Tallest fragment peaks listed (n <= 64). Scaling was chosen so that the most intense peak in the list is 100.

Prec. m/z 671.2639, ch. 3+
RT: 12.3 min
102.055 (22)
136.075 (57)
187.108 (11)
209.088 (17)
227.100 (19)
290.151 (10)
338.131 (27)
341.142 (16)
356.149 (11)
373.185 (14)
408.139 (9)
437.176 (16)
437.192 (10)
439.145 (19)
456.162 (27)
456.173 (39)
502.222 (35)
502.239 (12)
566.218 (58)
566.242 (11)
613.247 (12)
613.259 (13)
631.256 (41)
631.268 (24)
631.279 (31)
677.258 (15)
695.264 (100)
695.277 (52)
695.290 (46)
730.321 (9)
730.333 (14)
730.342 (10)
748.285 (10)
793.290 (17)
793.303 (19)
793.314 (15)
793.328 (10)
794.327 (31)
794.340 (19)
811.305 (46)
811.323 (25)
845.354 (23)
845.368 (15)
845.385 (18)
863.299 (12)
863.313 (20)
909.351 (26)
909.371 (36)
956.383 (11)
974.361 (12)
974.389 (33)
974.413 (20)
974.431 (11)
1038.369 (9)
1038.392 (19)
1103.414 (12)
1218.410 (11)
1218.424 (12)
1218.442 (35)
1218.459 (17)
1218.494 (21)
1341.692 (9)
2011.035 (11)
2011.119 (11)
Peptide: EPEPENDYEDVEEM[+15.9949]DR
ID confidence: 0.99
Other possibilities: none in contention
Mods: oxidation on M14
Calculated mass: 2010.7637 Da
Precursor mass error: +3.1 ppm
Bonds covered: 10 of 15
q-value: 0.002
Organism: Homo sapiens
Order not shown by the fragments: E1-P2, P4-D7, D15-R16
Labelled peaks:
m/z 290.151: y2
m/z 437.176: y3
m/z 566.218: y4
m/z 695.264: y5
m/z 794.340: y6
m/z 909.371: y7
m/z 1038.392: y8
m/z 227.100: b2
m/z 356.149: b3
m/z 811.305: b7
m/z 974.361: b8
m/z 1103.414: b9
m/z 1218.442: b10
m/z 502.222: y4-CH4SO
m/z 631.268: y5-CH4SO
m/z 677.258: y5-H2O
m/z 730.333: y6-CH4SO
m/z 209.088: b2-H2O
m/z 338.131: b3-H2O
m/z 793.303: b7-H2O
m/z 102.055: a1
m/z 341.142: internal PEN
m/z 408.139: internal DYE
m/z 456.173: internal PEND
m/z 136.075: imm Y

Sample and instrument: This one is from Homo sapiens. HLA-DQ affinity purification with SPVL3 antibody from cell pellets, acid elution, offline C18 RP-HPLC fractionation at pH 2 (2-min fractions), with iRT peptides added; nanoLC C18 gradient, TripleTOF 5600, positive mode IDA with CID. Conditions of this sample: run type: fraction series; strain: IHW09084; material: HLA-homozygous B lymphoblastoid cells; medium: RPMI with 15% fetal bovine serum and sodium pyruvate; extract: HLA-DQ-bound peptides (SPVL3 antibody affinity eluate); fraction: RP-HPLC fraction 19. The peptides under study were measured in the absence of a protease digestion step. Acquisition instrument: TripleTOF 5600.